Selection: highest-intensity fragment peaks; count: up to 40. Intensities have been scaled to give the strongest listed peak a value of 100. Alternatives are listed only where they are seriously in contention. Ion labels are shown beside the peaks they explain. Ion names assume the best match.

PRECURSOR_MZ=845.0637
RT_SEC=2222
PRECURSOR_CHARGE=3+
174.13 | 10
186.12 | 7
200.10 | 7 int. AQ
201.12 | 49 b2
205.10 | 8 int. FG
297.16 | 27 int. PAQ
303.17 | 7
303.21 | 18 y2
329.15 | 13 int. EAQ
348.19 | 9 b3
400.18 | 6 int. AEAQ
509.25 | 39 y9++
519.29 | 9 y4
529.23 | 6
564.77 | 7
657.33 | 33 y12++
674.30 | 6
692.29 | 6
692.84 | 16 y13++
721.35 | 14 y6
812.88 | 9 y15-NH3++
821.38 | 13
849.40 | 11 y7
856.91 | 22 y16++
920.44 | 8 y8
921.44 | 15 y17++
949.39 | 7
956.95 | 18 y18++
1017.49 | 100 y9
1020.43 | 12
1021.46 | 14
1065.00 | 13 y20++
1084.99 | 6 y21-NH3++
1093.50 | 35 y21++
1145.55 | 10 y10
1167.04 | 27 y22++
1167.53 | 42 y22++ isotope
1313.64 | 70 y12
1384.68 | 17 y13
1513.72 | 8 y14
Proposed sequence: SLFGSEAEAQEAPAQPAQSDTDRK (99%)
Modifications: none | Elemental formula: C105H165N31O42 | Share of listed intensity explained: 87% | Bond coverage: 16 of 23 | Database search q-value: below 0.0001 | Protein match: Potassium binding protein Kbp (Pden_2004, A1B3K2) | Protein's organism: Paracoccus denitrificans

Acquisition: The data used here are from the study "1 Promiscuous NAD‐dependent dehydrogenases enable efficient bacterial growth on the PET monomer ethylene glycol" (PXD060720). The sample analysed here came from Paracoccus denitrificans SD1. The sample: material: cells. Proteolytic enzyme: trypsin. Fragmentation: HCD; instrument: Orbitrap Exploris 480.